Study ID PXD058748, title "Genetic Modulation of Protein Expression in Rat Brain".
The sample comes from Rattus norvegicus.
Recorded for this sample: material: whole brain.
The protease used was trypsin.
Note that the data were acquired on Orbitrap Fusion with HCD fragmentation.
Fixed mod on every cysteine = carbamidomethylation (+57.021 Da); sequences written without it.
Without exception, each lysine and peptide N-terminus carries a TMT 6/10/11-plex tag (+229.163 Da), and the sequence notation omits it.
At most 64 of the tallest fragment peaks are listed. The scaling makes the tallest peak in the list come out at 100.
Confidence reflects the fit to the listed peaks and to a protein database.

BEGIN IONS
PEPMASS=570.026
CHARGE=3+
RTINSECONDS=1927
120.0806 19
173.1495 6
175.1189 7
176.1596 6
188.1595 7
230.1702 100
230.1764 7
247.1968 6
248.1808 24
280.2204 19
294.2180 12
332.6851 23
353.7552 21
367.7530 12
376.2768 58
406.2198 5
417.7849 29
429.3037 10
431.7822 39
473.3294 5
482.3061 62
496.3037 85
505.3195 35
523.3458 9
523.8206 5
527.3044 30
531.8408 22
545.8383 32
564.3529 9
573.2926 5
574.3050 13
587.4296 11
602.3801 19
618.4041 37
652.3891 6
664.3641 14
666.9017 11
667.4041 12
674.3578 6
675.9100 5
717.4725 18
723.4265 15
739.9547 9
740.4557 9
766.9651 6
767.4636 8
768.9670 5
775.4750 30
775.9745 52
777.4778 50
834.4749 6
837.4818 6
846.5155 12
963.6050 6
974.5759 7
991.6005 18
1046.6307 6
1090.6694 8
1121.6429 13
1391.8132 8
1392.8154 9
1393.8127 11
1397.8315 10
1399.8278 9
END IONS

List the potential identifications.
KFQEVLEK
Assignment confidence: confident

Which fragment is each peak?
376.2768 -> y1, 505.3195 -> y2, 618.4041 -> y3, 717.4725 -> y4, 846.5155 -> y5, 974.5759 -> y6, 1121.6429 -> y7, 587.4296 -> b1, 294.2180 -> b1^2, 367.7530 -> b2^2, 431.7822 -> b3^2, 991.6005 -> b4, 496.3037 -> b4^2, 1090.6694 -> b5, 545.8383 -> b5^2, 602.3801 -> b6^2, 666.9017 -> b7^2, 963.6050 -> a4, 564.3529 -> precursor-17^3, 120.0806 -> immonium F, 230.1702 -> cleaved tag, 667.4041 -> b7^2 13C

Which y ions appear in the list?
y1, y2, y3, y4, y5, y6 and y7.